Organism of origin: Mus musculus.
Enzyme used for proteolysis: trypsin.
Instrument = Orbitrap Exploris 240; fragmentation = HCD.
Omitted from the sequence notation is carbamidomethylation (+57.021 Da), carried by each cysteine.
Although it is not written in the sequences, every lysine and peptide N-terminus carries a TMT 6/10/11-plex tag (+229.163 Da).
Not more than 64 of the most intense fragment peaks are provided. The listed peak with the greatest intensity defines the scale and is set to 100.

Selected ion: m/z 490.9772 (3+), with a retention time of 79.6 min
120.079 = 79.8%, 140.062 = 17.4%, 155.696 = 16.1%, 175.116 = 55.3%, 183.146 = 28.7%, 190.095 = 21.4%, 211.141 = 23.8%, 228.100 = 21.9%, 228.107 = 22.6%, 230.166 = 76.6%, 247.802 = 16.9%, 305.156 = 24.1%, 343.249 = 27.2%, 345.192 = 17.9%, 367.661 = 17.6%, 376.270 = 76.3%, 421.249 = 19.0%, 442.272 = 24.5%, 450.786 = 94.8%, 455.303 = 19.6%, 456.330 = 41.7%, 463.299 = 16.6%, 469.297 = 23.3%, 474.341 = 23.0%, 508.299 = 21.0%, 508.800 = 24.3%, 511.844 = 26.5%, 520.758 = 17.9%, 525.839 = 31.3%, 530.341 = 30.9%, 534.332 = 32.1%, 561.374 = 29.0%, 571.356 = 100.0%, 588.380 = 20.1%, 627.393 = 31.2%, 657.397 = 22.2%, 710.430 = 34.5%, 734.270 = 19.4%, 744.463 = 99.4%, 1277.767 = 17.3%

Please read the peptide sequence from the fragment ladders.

Converting the precursor at m/z 490.9772 (3+) to neutral mass gives 1469.910 Da.

The y series is read from the C-terminus and starts from water plus a proton (19.018):
y1 175.116: +156.098 = R
y3 421.249: +246.133 = a gap consistent with F + V
y4 534.332: +113.083 = L/I
y6 744.463: +210.131 = a gap consistent with L/I + P
Beyond the last y ion, up to the whole peptide (MH+): 726.45 = a gap, not read here

Beginning at a proton (1.007), read the b ions from the N-terminus:
b1 343.249: +342.242 = L/I with the terminal +229.16
b2 456.330: +113.081 = L/I
b3 571.356: +115.026 = tentatively D

Across the two ladders, b 571.356 to the complement of y 744.463: 156.11 = R

These singly charged ions give only part of the sequence: LL[gap 115.026]R[gap 210.131]L[gap 246.133]R. Any L could be I.

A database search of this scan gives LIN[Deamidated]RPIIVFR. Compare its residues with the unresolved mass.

N[Deamidated] weighs 115.027, for the gap of 115.026.
PI weighs 210.137, for the gap of 210.131.
VF weighs 246.137, for the gap of 246.133.
The whole peptide comes to 1469.929 Da, against 1469.910 measured.

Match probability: 0.99
Annotated peaks: 571.356 = b3, 744.463 = y6, 450.786 = y7++, 120.079 = immonium F, 230.166 = cleaved tag, 175.116 = y1, 456.330 = b2, 710.430 = b4-NH3, 534.332 = y4, 525.839 = b7++, 183.146 = internal-PI-CO, 343.249 = b1, 442.272 = y7-NH3++, 508.800 = y8++ isotope, 305.156 = y2-NH3, 211.141 = internal-PI, 469.297 = b6++, 508.299 = y8++, 421.249 = y3